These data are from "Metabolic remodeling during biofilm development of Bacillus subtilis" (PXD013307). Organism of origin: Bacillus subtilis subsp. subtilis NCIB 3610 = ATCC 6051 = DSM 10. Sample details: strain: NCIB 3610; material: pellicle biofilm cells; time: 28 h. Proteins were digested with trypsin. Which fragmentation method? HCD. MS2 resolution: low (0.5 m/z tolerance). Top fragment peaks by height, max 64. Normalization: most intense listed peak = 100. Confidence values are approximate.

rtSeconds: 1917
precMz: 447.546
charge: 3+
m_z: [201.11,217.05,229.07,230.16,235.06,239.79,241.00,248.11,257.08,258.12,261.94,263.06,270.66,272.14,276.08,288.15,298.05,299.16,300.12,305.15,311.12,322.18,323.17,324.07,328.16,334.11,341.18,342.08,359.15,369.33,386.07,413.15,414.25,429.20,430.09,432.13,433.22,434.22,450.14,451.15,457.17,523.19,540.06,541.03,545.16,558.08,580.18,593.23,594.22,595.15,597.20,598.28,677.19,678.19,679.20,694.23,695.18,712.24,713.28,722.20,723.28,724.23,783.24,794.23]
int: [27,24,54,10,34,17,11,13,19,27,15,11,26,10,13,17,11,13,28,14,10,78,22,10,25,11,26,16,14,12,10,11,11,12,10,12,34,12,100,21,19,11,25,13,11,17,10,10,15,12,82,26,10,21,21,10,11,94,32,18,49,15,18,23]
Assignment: AQQETADFQFR
Est. probability: 99%
Chemical formula: C58H85N17O20; Monoisotopic mass: 1339.6157 Da; Matched intensity: 43%; Bonds covered: 7 of 10; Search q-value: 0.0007; Protein: Putative aliphatic sulfonates-binding protein (ssuA, P40400); Residues: 290-300
Annotated peaks: 229.07 (b4^2); 300.12 (a3); 305.15 (y2-17); 311.12 (b3-17); 322.18 (y2); 328.16 (b3); 429.20 (a4); 450.14 (y3); 451.15 (y3 iso1); 457.17 (b4); 597.20 (y4); 598.28 (y4 iso1); 712.24 (y5); 713.28 (y5 iso1); 783.24 (y6)